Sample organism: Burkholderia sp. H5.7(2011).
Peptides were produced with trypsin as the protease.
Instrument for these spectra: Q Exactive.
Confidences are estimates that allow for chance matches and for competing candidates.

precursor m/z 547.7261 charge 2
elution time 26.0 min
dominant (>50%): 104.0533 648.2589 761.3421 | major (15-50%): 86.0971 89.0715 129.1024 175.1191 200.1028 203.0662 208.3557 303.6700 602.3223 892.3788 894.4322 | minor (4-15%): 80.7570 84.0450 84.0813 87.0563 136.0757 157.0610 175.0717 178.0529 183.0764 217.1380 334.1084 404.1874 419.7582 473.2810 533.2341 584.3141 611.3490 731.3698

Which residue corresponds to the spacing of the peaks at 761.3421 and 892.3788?
For a gap of 131.0367, the match is methionine (M), with residue mass 131.0405.

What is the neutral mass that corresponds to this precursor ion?
1093.438 Da, obtained as 2 × (m/z − 1.00728).

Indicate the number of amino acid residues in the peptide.
The peptide is 9 residues long.

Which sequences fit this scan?
SDMLDENDR 99%

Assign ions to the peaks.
{"84.05": "Imm-E-H2O", "86.10": "Imm-L/I", "87.06": "Imm-N", "104.05": "Imm-M", "175.07": "a2", "175.12": "y1", "203.07": "b2", "334.11": "b3", "404.19": "y3", "533.23": "y4", "648.26": "y5", "761.34": "y6", "892.38": "y7"}
Looks chimeric with: AQYEEIANR, charge 2, m/z 547.27; its peaks: b2 200.10, y4 473.28, y5 602.32, y6 731.37, y7 894.43